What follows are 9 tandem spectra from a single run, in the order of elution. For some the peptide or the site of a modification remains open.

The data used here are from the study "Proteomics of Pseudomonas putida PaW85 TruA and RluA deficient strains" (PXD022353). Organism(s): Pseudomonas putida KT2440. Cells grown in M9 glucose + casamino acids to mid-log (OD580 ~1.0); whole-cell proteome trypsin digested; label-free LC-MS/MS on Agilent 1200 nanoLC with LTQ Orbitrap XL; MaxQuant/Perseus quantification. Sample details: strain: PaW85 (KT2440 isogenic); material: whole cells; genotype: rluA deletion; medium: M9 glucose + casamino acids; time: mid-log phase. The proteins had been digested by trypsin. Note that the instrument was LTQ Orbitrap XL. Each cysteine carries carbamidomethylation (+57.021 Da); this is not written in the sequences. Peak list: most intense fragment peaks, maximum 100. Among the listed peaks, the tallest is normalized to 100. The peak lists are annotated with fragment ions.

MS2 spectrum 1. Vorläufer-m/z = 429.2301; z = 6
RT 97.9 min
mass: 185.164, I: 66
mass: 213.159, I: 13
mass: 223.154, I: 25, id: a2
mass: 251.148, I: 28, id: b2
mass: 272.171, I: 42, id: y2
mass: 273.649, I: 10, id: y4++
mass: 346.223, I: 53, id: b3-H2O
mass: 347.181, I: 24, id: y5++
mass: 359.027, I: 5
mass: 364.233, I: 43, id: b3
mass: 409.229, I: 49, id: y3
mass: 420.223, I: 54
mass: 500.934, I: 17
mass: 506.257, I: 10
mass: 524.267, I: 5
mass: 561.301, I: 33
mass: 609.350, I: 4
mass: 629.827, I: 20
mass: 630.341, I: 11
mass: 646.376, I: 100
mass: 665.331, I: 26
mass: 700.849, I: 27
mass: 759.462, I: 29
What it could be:
1. HIIIATGSRPYRPADIDFHHPR picked at isotope +1 - 0.90

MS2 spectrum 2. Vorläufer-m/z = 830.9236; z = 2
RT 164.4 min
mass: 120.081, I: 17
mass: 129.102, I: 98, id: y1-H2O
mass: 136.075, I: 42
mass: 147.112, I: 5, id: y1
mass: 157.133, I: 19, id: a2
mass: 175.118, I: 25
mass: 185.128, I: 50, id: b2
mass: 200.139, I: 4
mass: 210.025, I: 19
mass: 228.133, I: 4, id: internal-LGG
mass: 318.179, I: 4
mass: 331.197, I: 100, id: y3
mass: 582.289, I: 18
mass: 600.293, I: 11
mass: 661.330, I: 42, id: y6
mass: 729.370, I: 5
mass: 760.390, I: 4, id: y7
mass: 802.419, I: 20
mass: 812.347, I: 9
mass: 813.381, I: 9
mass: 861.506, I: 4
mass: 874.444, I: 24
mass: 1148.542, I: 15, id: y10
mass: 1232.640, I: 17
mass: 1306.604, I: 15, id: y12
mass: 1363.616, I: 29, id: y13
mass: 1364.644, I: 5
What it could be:
1. LALGGTCLN(deam)VGCIPSK - 0.55

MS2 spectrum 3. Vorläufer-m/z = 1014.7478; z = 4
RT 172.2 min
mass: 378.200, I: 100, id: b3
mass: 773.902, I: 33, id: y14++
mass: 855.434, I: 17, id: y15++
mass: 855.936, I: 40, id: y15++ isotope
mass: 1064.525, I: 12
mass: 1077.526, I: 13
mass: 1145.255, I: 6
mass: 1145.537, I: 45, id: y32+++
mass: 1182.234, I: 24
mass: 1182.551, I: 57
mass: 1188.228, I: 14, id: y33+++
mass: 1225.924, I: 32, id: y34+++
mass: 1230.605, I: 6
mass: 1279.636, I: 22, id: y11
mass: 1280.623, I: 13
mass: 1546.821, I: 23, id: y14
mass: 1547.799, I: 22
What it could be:
1. TYLLQDEDGQITDAHSISAGLDYPGIGPEHAYLHEVK picked at isotope +3 - 0.60

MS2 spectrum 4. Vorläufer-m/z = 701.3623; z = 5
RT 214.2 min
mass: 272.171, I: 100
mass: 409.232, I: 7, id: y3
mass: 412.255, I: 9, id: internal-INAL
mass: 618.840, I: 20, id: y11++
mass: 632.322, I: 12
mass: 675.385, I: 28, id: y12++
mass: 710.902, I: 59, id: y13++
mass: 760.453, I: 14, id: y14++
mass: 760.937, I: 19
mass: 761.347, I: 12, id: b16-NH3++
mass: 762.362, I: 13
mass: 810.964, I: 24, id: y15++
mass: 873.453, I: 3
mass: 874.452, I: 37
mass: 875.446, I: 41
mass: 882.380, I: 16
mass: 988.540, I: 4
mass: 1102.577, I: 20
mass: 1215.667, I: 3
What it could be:
1. EMASGLSSAVGFKN(deam)GTDGGLTVAINALQSVSKPHR picked at isotope +2 - 0.55

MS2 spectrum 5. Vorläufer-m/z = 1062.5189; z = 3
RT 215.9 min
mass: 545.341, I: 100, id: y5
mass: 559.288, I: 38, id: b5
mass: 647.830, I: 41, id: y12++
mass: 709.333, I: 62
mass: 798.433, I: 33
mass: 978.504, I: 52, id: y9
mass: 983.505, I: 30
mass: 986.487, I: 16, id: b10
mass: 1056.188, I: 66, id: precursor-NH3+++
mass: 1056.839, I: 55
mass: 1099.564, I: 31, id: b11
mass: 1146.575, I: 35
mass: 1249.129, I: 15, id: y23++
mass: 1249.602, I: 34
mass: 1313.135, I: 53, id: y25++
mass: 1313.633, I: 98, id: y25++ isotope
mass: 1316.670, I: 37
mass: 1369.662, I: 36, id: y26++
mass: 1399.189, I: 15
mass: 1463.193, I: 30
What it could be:
1. KMEGLGAGEILLTSMDQDGMKNGFDLGVTR picked at isotope +2 - 0.50
2. KMEGLGAGEILLTSMDQ(deam)DGMKNGFDLGVTR picked at isotope +1 - 0.35

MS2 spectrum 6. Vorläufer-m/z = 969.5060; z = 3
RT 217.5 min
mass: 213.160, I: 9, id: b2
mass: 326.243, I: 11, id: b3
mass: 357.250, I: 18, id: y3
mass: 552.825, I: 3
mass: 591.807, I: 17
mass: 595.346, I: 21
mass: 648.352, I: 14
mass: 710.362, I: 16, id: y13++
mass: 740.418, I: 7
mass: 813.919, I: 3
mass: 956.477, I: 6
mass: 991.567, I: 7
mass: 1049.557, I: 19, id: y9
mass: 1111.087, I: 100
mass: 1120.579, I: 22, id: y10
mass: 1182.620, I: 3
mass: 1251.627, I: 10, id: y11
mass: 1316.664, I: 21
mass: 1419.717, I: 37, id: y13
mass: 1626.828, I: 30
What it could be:
1. VILVNSNPATIM(ox)TDPAMADATYIEPIK picked at isotope +2 - 0.85

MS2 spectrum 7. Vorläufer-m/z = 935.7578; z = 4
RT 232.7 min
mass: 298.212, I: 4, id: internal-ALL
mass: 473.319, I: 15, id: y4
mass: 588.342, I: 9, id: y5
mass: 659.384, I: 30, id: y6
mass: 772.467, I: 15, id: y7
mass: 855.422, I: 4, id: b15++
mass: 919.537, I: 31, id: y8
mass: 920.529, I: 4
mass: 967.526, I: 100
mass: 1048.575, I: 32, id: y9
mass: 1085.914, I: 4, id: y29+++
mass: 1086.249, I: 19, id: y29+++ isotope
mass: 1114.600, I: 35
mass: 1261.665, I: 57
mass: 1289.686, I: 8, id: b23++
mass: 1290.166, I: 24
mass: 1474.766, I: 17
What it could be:
1. ILQEPHASLTEQYQALLKTEGLNIEFLADGIKR picked at isotope +1 - 0.45
2. ILQEPHASLTEQYQALLKTEGLNIEFIADGIKR picked at isotope +1 - 0.45

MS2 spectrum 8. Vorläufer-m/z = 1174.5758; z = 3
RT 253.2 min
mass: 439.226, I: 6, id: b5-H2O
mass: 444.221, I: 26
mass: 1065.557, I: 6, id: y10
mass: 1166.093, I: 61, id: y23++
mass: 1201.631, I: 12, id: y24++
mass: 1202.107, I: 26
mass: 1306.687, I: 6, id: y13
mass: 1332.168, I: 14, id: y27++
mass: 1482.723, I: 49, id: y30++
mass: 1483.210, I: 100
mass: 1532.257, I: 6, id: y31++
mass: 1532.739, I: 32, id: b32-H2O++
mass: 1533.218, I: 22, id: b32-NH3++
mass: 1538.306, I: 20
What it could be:
1. GLNTAVGDEGGFAPNLASNEDALGAIAEAVEKAGYK picked at isotope +2 - 0.35
2. GLN(deam)TAVGDEGGFAPNLASNEDALGAIAEAVEKAGYK picked at isotope +1 - 0.20

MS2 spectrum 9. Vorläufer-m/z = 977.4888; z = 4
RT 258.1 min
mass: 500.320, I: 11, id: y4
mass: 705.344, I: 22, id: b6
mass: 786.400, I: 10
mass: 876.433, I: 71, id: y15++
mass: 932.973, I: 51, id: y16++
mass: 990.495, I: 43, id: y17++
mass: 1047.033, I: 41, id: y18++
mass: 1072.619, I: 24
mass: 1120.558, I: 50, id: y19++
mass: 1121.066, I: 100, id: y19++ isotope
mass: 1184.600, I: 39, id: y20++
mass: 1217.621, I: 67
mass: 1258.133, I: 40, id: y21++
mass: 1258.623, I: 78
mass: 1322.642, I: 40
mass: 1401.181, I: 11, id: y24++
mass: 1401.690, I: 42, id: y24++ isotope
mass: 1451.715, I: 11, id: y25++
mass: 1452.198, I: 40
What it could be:
1. FSEELVLWTSAQFQFIDLPDRFCTGSSIMPQKK picked at isotope +1 - 0.80
2. FSEELVLWTSAQ(deam)FQFIDLPDRFCTGSSIMPQKK - 0.05